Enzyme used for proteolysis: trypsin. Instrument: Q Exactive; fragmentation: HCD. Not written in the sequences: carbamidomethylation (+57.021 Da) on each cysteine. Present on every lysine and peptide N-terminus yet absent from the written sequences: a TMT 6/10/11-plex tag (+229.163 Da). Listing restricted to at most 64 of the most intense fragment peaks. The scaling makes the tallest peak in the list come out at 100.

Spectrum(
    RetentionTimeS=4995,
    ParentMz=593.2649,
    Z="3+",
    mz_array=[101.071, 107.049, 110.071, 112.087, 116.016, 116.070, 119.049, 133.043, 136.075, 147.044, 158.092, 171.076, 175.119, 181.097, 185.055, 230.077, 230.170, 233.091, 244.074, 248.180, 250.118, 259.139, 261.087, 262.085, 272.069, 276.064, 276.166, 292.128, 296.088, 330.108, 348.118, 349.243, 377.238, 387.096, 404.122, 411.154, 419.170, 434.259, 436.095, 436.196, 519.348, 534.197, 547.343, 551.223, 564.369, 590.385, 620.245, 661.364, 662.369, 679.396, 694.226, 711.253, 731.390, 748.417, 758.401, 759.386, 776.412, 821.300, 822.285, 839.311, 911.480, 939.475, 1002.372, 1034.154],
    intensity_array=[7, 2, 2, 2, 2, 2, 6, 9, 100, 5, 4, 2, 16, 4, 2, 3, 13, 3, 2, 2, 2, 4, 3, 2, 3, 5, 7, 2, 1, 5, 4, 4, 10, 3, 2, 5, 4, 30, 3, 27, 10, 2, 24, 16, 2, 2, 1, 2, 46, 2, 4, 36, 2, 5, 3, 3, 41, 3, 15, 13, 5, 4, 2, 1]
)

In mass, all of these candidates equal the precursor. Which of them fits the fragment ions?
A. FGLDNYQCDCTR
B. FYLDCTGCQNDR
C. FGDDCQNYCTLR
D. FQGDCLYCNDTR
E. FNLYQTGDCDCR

Answer: A

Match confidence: almost certain, 99%
Assigned peaks: 175.119: y1, 276.166: y2, 436.196: y3, 551.223: y4, 711.253: y5, 839.311: y6, 1002.372: y7, 377.238: b1, 434.259: b2, 547.343: b3, 662.369: b4, 776.412: b5, 939.475: b6, 158.092: y1-17, 259.139: y2-17, 419.170: y3-17, 534.197: y4-17, 694.226: y5-17, 821.300: y6-18, 822.285: y6-17, 411.154: y6-18^2+, 758.401: b5-18, 759.386: b5-17, 349.243: a1, 519.348: a3, 748.417: a5, 911.480: a6, 230.077: int DN, 244.074: int CT-18, 262.085: int CT, 276.064: int CD, 292.128: int YQ, 404.122: int QCD, 436.095: int CDC, 101.071: Q immonium, 112.087: R-17 immonium, 133.043: C(cam) immonium, 136.075: Y immonium, 230.170: tag ion